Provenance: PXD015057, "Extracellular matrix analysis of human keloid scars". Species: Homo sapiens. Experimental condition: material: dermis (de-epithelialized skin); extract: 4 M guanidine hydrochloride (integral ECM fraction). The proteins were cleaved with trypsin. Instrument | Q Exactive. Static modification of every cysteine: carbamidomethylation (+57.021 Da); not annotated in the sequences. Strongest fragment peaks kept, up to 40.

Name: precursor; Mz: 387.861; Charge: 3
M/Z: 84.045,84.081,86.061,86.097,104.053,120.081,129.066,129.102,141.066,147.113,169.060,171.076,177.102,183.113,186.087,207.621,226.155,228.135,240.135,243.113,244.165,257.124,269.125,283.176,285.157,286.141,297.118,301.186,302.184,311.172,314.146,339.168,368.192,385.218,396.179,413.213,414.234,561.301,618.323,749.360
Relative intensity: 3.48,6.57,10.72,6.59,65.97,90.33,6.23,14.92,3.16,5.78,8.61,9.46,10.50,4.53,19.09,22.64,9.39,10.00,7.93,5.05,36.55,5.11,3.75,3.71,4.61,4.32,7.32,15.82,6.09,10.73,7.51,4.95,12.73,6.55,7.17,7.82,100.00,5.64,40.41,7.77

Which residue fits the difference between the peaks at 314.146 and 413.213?
The step is 99.067; valine (V) has residue mass 99.068 and matches it.

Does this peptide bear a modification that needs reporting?
Yes, the peptide is modified: oxidation on P9.

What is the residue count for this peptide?
The peptide has 12 residues.

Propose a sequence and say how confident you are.
GQAGVMGFP(+15.99)GPK
How sure: 0.99
Runners-up: none

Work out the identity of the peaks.
84.05 (immonium Q-17); 84.08 (immonium K-17); 104.05 (immonium M); 120.08 (immonium F); 129.07 (int. AG); 129.10 (y1-18); 147.11 (y1); 169.06 (b2-17); 171.08 (int. P(+15.99)G); 186.09 (b2); 207.62 (y4^2); 226.16 (y2-18); 228.14 (int. AGV); 244.17 (y2); 257.12 (b3); 283.18 (y3-18); 297.12 (b4-17); 301.19 (y3); 314.15 (b4); 385.22 (a5); 413.21 (b5); 414.23 (y4); 561.30 (y5); 618.32 (y6); 749.36 (y7)